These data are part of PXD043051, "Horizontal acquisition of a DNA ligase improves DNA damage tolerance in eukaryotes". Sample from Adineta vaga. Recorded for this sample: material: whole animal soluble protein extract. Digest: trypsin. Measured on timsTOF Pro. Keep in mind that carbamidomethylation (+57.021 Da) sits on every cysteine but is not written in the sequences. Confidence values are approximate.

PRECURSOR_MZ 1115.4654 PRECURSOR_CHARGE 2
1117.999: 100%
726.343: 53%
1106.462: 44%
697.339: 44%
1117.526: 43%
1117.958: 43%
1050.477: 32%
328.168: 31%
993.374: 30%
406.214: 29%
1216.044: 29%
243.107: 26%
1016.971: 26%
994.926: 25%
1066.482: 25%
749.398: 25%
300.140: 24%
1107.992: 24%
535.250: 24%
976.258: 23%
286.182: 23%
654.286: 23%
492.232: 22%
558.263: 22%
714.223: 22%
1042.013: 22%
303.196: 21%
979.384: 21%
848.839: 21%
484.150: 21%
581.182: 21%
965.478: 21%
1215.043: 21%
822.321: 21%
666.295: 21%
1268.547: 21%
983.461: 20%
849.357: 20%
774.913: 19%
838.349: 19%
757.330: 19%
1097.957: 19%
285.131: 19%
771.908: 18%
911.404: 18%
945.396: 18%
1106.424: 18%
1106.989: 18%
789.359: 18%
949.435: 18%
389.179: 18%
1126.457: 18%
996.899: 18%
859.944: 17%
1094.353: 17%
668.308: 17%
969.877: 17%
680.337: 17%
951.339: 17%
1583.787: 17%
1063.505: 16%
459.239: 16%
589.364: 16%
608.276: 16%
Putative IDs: no reliable match